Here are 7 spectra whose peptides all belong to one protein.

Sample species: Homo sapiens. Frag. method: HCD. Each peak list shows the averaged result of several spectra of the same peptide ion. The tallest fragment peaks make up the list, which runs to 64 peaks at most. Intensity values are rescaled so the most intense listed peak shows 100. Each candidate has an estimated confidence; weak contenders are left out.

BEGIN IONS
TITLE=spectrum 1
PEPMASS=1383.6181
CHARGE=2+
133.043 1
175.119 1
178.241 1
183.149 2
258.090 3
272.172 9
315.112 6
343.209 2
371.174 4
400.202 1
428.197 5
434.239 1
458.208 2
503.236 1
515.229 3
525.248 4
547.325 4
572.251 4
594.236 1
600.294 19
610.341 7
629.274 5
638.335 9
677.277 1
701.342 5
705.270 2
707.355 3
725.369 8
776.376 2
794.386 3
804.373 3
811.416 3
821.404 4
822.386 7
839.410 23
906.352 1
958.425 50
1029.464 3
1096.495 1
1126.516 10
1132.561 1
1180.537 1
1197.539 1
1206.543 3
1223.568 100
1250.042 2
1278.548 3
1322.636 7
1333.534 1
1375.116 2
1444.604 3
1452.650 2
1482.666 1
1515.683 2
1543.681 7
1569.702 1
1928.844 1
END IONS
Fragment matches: 133.043 immonium C(cam), 175.119 y1, 183.149 a2, 258.090 internal-PC(cam), 272.172 y2, 315.112 internal-GPC(cam), 343.209 y3, 371.174 internal-PC(cam)L, 428.197 internal-IGPC(cam), 458.208 internal-PC(cam)LS, 503.236 y4, 525.248 b5, 572.251 internal-PC(cam)LSN, 600.294 y5, 610.341 a6, 638.335 b6, 701.342 y6, 705.270 internal-PC(cam)TSC(cam)V, 707.355 b7-H2O, 725.369 b7, 811.416 a8, 821.404 b8-H2O, 822.386 b8-NH3, 839.410 b8, 958.425 y8, 1029.464 y9, 1096.495 b10, 1126.516 y10, 1197.539 b11, 1206.543 y11-NH3, 1223.568 y11, 1250.042 y22²⁺, 1278.548 y23²⁺, 1322.636 y12, 1375.116 p-NH3²⁺, 1444.604 b13, 1482.666 y13, 1515.683 a14, 1543.681 b14, 1569.702 y14
Peptide: PIGPC(cam)LSNPC(cam)TSC(cam)VPPAPC(cam)TPC(cam)APR - confident, 99%

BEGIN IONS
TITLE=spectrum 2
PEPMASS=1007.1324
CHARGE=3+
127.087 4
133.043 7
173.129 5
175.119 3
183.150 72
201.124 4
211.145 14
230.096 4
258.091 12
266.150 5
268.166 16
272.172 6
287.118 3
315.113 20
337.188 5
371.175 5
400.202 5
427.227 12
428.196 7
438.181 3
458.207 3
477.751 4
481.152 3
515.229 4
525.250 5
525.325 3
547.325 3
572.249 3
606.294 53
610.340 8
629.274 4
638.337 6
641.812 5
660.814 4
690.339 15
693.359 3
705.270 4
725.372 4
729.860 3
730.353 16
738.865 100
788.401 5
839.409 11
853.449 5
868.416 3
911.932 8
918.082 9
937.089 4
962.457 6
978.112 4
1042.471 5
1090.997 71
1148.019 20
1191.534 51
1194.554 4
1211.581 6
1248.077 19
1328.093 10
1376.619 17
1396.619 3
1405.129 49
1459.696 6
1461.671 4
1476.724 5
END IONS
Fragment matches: 133.043 immonium C(cam), 173.129 internal-LS-CO, 175.119 y1, 183.150 a2, 201.124 internal-LS, 211.145 b2, 230.096 internal-PC(cam)-CO, 258.091 internal-PC(cam), 266.150 internal-PPA, 268.166 b3, 272.172 y2, 315.113 internal-GPC(cam), 371.175 internal-PC(cam)L, 427.227 y7²⁺, 428.196 internal-IGPC(cam), 458.207 internal-PC(cam)LS, 477.751 y8²⁺, 525.250 b5, 525.325 y4, 572.249 internal-PC(cam)LSN, 606.294 y10²⁺, 610.340 a6, 638.337 b6, 641.812 y11²⁺, 690.339 y12²⁺, 705.270 internal-PC(cam)TSC(cam)V, 725.372 b7, 729.860 y13-H2O²⁺, 730.353 y13-NH3²⁺, 738.865 y13²⁺, 788.401 y14²⁺, 839.409 b8, 853.449 y7, 868.416 y15²⁺, 911.932 y16²⁺, 918.082 y24³⁺, 937.089 y25³⁺, 962.457 y17²⁺, 1042.471 y18²⁺, 1090.997 y19²⁺, 1148.019 y20²⁺, 1191.534 y21²⁺, 1194.554 y10-NH3, 1211.581 y10, 1248.077 y22²⁺, 1328.093 y23²⁺, 1376.619 y24²⁺, 1396.619 y25-NH3²⁺, 1405.129 y25²⁺, 1459.696 y13-NH3, 1461.671 y26²⁺, 1476.724 y13
Peptide: PIGPC(cam)LSNPC(cam)TSC(cam)VPPAPC(cam)TPC(cam)APRPR - confident, 99%

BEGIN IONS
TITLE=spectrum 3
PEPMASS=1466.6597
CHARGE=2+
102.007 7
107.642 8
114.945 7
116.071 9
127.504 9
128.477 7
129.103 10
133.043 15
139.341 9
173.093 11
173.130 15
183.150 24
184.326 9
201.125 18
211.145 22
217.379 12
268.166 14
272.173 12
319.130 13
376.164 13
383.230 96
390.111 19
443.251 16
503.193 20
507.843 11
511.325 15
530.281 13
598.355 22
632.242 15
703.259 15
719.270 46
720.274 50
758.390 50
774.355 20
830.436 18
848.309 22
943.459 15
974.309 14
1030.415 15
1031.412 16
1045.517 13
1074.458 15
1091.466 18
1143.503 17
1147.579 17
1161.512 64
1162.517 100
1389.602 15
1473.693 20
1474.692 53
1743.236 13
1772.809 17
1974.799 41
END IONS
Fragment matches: 116.071 y1, 133.043 immonium C(cam), 173.093 y2, 173.130 a2, 201.125 b2, 268.166 y3-H2O, 376.164 internal-C(cam)SK, 383.230 y4, 390.111 internal-DC(cam)N, 443.251 b4, 503.193 internal-DC(cam)NL, 511.325 y5, 530.281 b5, 598.355 y6, 758.390 y7, 774.355 b7, 1030.415 b9-H2O, 1031.412 b9-NH3, 1143.503 b10-H2O, 1161.512 b10, 1473.693 y14
Peptide: SLLESEDC(cam)NLPSNPC(cam)ATTNAC(cam)SKPIGP - confident, 99%

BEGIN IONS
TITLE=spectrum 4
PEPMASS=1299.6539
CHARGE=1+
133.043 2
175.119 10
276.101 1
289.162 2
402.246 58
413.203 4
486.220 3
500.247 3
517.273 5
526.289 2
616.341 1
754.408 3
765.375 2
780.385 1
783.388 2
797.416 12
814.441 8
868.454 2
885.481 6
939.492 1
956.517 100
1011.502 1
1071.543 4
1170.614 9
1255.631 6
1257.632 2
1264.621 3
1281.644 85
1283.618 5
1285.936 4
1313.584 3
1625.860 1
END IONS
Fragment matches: 175.119 y1, 289.162 y2, 402.246 y3, 413.203 internal-PTVD, 486.220 b5, 517.273 y4, 526.289 internal-PTVDL, 616.341 y5, 765.375 b8-H2O, 783.388 b8, 797.416 y7-NH3, 814.441 y7, 868.454 y8-NH3, 885.481 y8, 939.492 y9-NH3, 956.517 y9, 1011.502 b10, 1071.543 y10, 1170.614 y11, 1281.644 p-H2O
Peptide: EVDAAPTVDLNR - confident, 99%

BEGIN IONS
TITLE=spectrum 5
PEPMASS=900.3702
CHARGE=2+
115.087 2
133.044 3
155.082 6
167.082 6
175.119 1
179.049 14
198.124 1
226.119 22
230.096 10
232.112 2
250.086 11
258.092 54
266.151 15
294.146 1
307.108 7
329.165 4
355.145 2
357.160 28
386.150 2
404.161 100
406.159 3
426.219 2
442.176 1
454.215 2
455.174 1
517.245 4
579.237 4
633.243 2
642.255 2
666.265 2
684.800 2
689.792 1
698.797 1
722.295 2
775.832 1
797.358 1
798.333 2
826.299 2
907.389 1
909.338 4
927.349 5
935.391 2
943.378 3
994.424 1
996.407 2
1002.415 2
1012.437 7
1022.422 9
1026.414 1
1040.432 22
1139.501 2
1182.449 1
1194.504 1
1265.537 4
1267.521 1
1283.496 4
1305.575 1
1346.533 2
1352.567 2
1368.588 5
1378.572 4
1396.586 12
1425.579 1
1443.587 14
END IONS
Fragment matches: 133.044 immonium C(cam), 155.082 internal-PG, 179.049 y1, 226.119 internal-PGA, 230.096 a2, 250.086 y2, 258.092 b2, 307.108 y3, 329.165 a3, 357.160 b3, 386.150 y4-H2O, 404.161 y4, 426.219 a4, 442.176 internal-PPSC(cam), 454.215 b4, 517.245 y5, 579.237 internal-PPSC(cam)H, 633.243 b11-H2O²⁺, 642.255 b11²⁺, 666.265 internal-PPSC(cam)HS, 689.792 b12-H2O²⁺, 698.797 b12²⁺, 722.295 y13²⁺, 775.832 b14²⁺, 798.333 b7, 907.389 a8, 935.391 b8, 994.424 a9, 1002.415 y9, 1022.422 b9, 1182.449 b10, 1283.496 b11, 1346.533 y12, 1368.588 a12, 1378.572 b12-H2O, 1396.586 b12, 1425.579 y13-H2O, 1443.587 y13
Peptide: PC(cam)VPPSC(cam)HSC(cam)TLPGAC(cam) - confident, 99%

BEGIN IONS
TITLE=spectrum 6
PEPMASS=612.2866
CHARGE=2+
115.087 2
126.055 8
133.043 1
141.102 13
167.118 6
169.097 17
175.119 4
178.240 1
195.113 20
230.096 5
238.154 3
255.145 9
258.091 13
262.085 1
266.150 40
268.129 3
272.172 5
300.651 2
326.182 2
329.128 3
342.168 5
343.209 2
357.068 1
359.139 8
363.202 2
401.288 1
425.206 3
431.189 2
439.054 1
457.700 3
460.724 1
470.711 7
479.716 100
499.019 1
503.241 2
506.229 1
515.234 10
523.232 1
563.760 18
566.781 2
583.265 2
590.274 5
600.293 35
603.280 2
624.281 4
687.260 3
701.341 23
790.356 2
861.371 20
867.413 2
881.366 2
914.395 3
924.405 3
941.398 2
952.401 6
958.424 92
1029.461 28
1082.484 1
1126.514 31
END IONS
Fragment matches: 133.043 immonium C(cam), 141.102 internal-PA-CO, 167.118 a2, 169.097 internal-PA, 175.119 y1, 195.113 b2, 230.096 internal-PC(cam)-CO, 238.154 a3, 255.145 y2-NH3, 258.091 internal-PC(cam), 262.085 internal-C(cam)T, 266.150 b3, 272.172 y2, 300.651 y5²⁺, 326.182 y3-NH3, 329.128 internal-APC(cam), 342.168 y6-H2O²⁺, 343.209 y3, 359.139 internal-PC(cam)T, 363.202 b4, 431.189 y7²⁺, 470.711 y8-H2O²⁺, 479.716 y8²⁺, 503.241 y4, 506.229 y9-H2O²⁺, 515.234 y9²⁺, 523.232 b5, 563.760 y10²⁺, 583.265 y5-NH3, 600.293 y5, 603.280 p-H2O²⁺, 624.281 b6, 687.260 internal-PC(cam)TPC(cam)A, 701.341 y6, 861.371 y7, 881.366 b8, 924.405 a9, 941.398 y8-NH3, 952.401 b9, 958.424 y8, 1029.461 y9, 1126.514 y10
Peptide: PPAPC(cam)TPC(cam)APR - confident, 99%

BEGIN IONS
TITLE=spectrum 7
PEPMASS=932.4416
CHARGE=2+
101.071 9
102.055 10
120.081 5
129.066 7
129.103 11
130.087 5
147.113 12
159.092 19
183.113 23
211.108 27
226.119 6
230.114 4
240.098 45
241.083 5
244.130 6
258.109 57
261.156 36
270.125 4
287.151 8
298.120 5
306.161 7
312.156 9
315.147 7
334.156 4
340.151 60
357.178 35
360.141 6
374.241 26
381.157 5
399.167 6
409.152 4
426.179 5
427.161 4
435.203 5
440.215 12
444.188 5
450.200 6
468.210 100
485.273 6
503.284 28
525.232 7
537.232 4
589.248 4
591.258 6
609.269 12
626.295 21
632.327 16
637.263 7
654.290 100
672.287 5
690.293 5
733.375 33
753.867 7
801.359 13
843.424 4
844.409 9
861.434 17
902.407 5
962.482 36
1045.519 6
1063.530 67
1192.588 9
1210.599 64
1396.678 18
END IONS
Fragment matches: 101.071 immonium Q, 102.055 immonium E, 120.081 immonium F, 129.103 y1-H2O, 130.087 y1-NH3, 147.113 y1, 159.092 immonium W, 183.113 a2, 211.108 b2, 230.114 internal-TQ, 240.098 internal-EQ-H2O, 244.130 y2-NH3, 258.109 internal-EQ, 261.156 y2, 287.151 internal-QW-CO, 306.161 internal-WF-CO, 312.156 a3, 315.147 internal-QW, 334.156 internal-WF, 340.151 b3, 357.178 internal-VEQ, 360.141 internal-TEE, 374.241 y3, 426.179 internal-EQW-H2O, 435.203 internal-WFT, 440.215 a4, 444.188 internal-EQW, 450.200 b4-H2O, 468.210 b4, 485.273 y4-H2O, 503.284 y4, 591.258 internal-EQWF, 626.295 a5, 632.327 y5, 637.263 b5-NH3, 654.290 b5, 733.375 y6, 753.867 y12-H2O²⁺, 801.359 b6, 843.424 y7-H2O, 844.409 y7-NH3, 861.434 y7, 902.407 b7, 962.482 y8, 1045.519 y9-H2O, 1063.530 y9, 1192.588 y10-H2O, 1210.599 y10, 1396.678 y11
Peptide: E(pyro)VEQWFTTQTEELNK - confident, 99%

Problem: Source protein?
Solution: Keratin, type I cuticular Ha1 (KRT31, Q15323).

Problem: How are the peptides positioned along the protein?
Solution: PCVPPSCHSCTLPGAC (20-35), EVDAAPTVDLNR (212-223), EVEQWFTTQTEELNK (242-256), SLLESEDCNLPSNPCATTNACSKPIGP (358-384), PIGPCLSNPCTSCVPPAPCTPCAPR (381-405), PIGPCLSNPCTSCVPPAPCTPCAPRPR (381-407), PPAPCTPCAPR (395-405).

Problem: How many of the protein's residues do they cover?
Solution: They cover 22% of the protein, 93 of its 416 residues.